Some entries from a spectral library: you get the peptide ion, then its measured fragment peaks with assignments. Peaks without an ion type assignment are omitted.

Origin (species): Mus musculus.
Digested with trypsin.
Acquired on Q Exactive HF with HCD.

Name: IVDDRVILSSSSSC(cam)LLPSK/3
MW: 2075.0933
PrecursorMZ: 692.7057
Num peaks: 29
129.102 29 y1-H2O
130.087 14 y1-NH3
133.043 7 C(cam) immonium
147.113 25 y1
173.128 6 internal-LS-CO
183.113 11 internal-LS-H2O
185.092 14 internal-PS
185.165 42 a2
199.181 6 internal-IL-CO
201.124 22 internal-LS
213.160 13 b2
216.134 6 y2-H2O
227.176 5 internal-IL
234.145 28 y2
246.128 11 internal-C(cam)L-CO
274.122 12 internal-C(cam)L
313.187 13 y3-H2O
331.198 100 y3
444.282 19 y4
557.366 9 y5
599.317 18 b5
698.385 19 b6
783.471 10 a7
804.428 8 y7
811.469 31 b7
891.463 6 y8
896.556 8 a8
924.555 18 b8
978.495 5 y9
Reliability: 99%

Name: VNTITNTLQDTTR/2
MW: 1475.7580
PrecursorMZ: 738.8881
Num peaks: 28
158.093 5 y1-NH3
175.119 28 y1
186.124 6 a2
187.145 23 internal-TI-CO
197.093 13 b2-NH3
197.129 5 internal-TI-H2O
198.088 14 internal-NT-H2O
214.119 52 b2
215.139 12 internal-TI
216.098 18 internal-NT
276.167 5 y2
297.156 53 b3-H2O
315.167 43 b3
317.146 5 internal-TNT
377.215 30 y3
410.240 5 b4-H2O
492.242 14 y4
603.274 5 y5-NH3
620.302 18 y5
733.385 22 y6
834.434 20 y7
931.450 8 y8-NH3
948.477 35 y8
1031.512 10 y9-H2O
1032.501 17 y9-NH3
1049.524 100 y9
1162.609 20 y10
1263.655 17 y11
Reliability: 99%

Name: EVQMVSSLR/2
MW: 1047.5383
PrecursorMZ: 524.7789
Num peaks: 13
158.093 26 y1-NH3
175.119 97 y1
201.124 100 a2
211.108 31 b2-H2O
339.167 65 b3-H2O
357.177 13 b3
375.235 20 y3
401.716 15 y7-H2O(2+)
462.268 98 y4
561.336 78 y5
692.378 79 y6
803.411 17 y7-NH3
820.436 51 y7
Reliability: 99%

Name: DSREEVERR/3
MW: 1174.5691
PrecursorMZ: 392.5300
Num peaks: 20
112.087 13 R-NH3 immonium
157.109 6 y1-H2O
158.093 18 y1-NH3
166.114 17 y2(2+)
175.072 6 a2
175.119 100 y1
280.169 16 y4(2+)
314.194 10 y2-NH3
344.691 5 y5(2+)
354.188 37 y8(3+)
373.184 12 internal-SRE
409.212 8 y6(2+)
443.237 17 y3-NH3
478.749 4 y7-NH3(2+)
488.211 5 b4
502.226 10 internal-SREE
522.266 7 y8-NH3(2+)
542.304 5 y4-NH3
589.260 5 a5
617.254 10 b5
Reliability: 99%

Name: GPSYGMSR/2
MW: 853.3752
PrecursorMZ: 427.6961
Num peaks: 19
112.087 9 R-NH3 immonium
127.087 75 a2
136.076 100 Y immonium
155.082 44 b2
157.097 13 internal-PS-CO
157.108 9 y1-H2O
158.093 22 y1-NH3
167.082 12 internal-PS-H2O
175.119 97 y1
185.092 8 internal-PS
224.103 12 b3-H2O
242.114 12 b3
245.124 20 y2-NH3
262.151 8 y2
308.124 12 internal-SYG
393.192 14 y3
450.214 70 y4
613.277 42 y5
700.309 91 y6
Reliability: 99%

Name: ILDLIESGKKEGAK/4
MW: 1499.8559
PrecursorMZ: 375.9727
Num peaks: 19
129.103 100 y1-H2O
130.087 33 y1-NH3
147.113 35 y1
199.181 44 a2
201.124 72 y2-NH3
227.176 15 b2
275.172 14 y3
342.203 48 b3
386.204 8 y4-H2O
402.733 8 y8(2+)
404.215 12 y4
427.292 9 a4
455.288 6 b4
514.300 5 y5-H2O
532.310 19 y5
717.427 8 y7
804.460 15 y8
915.486 9 y9-H2O
933.502 13 y9
Reliability: 99%